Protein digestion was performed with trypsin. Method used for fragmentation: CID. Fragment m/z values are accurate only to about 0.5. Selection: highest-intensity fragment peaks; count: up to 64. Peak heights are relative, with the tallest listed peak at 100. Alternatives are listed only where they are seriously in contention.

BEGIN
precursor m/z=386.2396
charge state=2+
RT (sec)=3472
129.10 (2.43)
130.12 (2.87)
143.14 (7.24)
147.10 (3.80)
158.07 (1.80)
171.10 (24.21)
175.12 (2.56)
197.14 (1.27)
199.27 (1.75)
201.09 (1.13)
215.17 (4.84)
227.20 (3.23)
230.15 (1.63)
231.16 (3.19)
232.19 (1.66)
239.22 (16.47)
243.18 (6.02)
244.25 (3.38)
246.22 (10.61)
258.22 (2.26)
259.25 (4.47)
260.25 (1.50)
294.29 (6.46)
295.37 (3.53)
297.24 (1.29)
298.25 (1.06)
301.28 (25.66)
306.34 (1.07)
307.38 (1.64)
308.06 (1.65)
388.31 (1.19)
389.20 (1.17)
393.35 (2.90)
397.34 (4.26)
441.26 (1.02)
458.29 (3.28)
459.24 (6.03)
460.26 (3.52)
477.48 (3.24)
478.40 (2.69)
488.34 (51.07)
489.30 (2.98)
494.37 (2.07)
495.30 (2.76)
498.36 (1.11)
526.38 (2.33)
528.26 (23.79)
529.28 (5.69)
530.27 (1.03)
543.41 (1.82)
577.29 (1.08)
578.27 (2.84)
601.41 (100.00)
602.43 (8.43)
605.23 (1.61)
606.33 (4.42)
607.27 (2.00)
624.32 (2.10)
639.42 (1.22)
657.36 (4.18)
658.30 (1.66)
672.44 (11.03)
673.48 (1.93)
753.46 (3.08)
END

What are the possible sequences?
  VALIEAR: very strong, 99%

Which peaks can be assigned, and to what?
y1 +R 175.12
y2 +A 246.22
y4 +IE 488.34
y5 +L 601.41
y5++ 301.28
y6 +A 672.44
b2 +VA 171.10
b4 +LI 397.34
b5 +E 526.38
a2 143.14
y4 isotope 489.30
y5 isotope 602.43
y6 isotope 673.48

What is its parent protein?
Glycerol-3-phosphate dehydrogenase (B9G79_17285, A0A1Z3NCN3, Bdellovibrio bacteriovorus), residues 46 to 52 (other genes whose proteins hold it: 2).